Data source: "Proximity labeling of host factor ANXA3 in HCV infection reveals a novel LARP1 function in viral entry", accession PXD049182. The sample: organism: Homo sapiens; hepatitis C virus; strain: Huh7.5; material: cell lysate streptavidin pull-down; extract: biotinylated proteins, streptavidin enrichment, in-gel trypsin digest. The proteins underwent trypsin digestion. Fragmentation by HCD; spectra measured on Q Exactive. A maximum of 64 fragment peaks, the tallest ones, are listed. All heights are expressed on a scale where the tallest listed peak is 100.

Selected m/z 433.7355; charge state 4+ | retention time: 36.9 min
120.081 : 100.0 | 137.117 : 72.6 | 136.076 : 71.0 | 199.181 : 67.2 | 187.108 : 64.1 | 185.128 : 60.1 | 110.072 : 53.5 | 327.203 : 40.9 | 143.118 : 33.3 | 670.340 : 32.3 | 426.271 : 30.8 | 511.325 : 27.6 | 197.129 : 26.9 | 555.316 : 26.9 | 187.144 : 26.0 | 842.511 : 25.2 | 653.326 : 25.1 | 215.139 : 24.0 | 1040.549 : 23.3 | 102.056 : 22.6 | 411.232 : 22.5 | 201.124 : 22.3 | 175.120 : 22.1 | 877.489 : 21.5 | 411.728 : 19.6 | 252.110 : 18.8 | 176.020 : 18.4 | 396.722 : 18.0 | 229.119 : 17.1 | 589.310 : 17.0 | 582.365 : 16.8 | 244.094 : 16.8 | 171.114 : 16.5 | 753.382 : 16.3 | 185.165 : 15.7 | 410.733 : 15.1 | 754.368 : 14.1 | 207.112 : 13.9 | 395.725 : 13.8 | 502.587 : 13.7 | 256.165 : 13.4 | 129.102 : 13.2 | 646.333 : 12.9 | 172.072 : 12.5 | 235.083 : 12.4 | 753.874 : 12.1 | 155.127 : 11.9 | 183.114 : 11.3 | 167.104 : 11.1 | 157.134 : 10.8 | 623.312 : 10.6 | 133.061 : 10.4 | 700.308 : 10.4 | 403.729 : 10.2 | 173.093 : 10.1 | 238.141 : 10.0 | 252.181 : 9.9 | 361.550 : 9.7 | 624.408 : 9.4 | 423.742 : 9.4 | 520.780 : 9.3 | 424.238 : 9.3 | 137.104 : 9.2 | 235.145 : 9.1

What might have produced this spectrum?
LIDVNHYAK[Label:13C(6)15N(2)]DEVAAR[Label:13C(6)15N(4)]
Match probability: 0.99

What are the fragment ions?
{"imm Y": 136.076, "a2": 199.181, "y1": 185.128, "imm H": 110.072, "y3": 327.203, "y6": 670.340, "y4": 426.271, "b5": 555.316, "y9": 1040.549, "imm E": 102.056, "y8": 877.489, "b10++": 589.310, "y13++": 753.382, "y13+++": 502.587, "y2": 256.165, "y11++": 646.333, "y7++": 403.729, "y9++": 520.780}

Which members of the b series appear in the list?
b5 and b10.

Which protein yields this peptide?
Spectrin alpha chain, non-erythrocytic 1 (SPTAN1, Q13813, Homo sapiens), residues 638 to 652.

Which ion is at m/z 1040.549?
m/z 1040.549 is due to y9, that is, the last 9 residues (YAKDEVAAR), charge 1+.